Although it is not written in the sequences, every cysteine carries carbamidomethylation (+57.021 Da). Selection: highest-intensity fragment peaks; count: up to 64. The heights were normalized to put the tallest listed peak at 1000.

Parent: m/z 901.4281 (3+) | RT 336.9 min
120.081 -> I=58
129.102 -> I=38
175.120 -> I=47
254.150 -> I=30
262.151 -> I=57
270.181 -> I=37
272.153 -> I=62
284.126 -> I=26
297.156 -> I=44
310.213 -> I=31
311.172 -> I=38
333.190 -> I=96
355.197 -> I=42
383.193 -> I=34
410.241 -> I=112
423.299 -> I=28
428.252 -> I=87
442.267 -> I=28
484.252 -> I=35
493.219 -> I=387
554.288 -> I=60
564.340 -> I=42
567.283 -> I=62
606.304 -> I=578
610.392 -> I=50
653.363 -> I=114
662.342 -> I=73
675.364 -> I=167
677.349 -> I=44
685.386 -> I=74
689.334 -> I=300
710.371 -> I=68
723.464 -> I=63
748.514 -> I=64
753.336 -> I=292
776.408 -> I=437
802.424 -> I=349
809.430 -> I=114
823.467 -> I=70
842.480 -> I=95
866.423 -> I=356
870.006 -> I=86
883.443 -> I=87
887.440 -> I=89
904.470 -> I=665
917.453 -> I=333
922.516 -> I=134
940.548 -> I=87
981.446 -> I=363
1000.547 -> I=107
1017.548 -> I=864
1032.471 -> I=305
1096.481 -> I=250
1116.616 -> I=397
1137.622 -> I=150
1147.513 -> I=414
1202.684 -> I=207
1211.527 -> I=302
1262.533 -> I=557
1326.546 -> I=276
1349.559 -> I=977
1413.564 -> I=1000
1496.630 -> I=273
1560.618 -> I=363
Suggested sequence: GVLSAIQTAVTTFSDDDDLM(+15.99)LCASR 99%
Elemental formula: C112H184N30O43S2 | Error: +1.8 ppm | Bonds covered: 16 of 24 | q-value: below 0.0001 | Precursor neutral mass: 2701.262 Da
Ions assigned: 1413.564 [y12]; 1349.559 [y12-CH4SO]; 606.304 [y5]; 1262.533 [y11-CH4SO]; 1147.513 [y10-CH4SO]; 493.219 [y4]; 1560.618 [y13]; 981.446 [y8]; 866.423 [y7]; 802.424 [y7-CH4SO]; 917.453 [y8-CH4SO]; 1211.527 [y10]; 753.336 [y6]; 1326.546 [y11]; 1496.630 [y13-CH4SO]; 1096.481 [y9]; 410.241 [b5-H2O]; 333.190 [y3]; 940.548 [b10]; 428.252 [b5]; 823.467 [b9-H2O]; 120.081 [immonium F]; 262.151 [y2]; 175.120 [y1]; 129.102 [a2]; 270.181 [b3]
Probably mixed in: TKAPLVLIAEDFGPEVLQTCIINR, charge 3, m/z 899.83; its peaks: 610.392 [b6]; 675.364 [y5]; 776.408 [y6]; 904.470 [y7]; 1017.548 [y8]; 1116.616 [y9]

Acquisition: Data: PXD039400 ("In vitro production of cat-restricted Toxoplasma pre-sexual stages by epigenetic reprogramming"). Organisms in this study: Homo sapiens and Toxoplasma gondii RH. Sample conditions: strain: RH AP2XII-1 mAID / AP2XI-2 mAID; material: infected human foreskin fibroblast cells; genotype: AP2XII-1 and AP2XI-2 conditional double knockdown (auxin-inducible degron); treatment: indole-3-acetic acid (AP2 depletion); time: 48 h; medium: DMEM with 10% fetal bovine serum. Protease: trypsin. MS used: Q Exactive HF.